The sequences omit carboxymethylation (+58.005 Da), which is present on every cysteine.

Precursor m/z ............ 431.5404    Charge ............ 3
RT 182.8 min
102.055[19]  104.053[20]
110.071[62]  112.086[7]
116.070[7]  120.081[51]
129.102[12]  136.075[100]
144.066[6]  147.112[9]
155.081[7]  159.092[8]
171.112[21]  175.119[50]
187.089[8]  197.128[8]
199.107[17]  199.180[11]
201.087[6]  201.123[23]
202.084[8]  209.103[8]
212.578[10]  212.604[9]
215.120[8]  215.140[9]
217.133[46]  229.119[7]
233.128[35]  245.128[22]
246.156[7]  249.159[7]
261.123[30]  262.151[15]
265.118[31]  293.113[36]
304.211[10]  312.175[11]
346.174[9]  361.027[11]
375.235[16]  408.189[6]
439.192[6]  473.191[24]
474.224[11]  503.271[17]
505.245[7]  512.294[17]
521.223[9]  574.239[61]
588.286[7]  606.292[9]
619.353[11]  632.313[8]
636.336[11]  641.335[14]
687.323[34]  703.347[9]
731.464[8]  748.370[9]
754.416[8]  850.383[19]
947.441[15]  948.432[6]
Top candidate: TPFPYITCHR, 99%
PTMs: only the fixed ones
Theoretical neutral mass: 1291.6019 Da
Backbone bonds with an ion: 8 of 9
Fragment assignments: 175.119 -> y1 +R | 312.175 -> y2 +H | 473.191 -> y3 +C | 574.239 -> y4 +T | 687.323 -> y5 +I | 850.383 -> y6 +Y | 947.441 -> y7 +P | 474.224 -> y7++ | 199.107 -> b2 +TP | 346.174 -> b3 +F | 606.292 -> b5 +PY | 588.286 -> b5-H2O | 171.112 -> a2 | 197.128 -> internal-IT-H2O | 215.140 -> internal-IT | 217.133 -> internal-PF-CO | 233.128 -> internal-PY-CO | 245.128 -> internal-PF | 261.123 -> internal-PY | 408.189 -> internal-FPY | 505.245 -> internal-PFPY | 110.071 -> H immonium | 112.086 -> R-NH3 immonium | 120.081 -> F immonium | 136.075 -> Y immonium

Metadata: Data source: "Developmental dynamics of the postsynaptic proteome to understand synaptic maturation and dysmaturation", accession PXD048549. Species in the dataset: Callithrix jacchus and Mus musculus. Recorded for this sample: health: normal; time: adult; extract: postsynaptic density fraction. Digestion protease: trypsin. Precursors were fragmented using HCD; instrument: Q Exactive HF-X.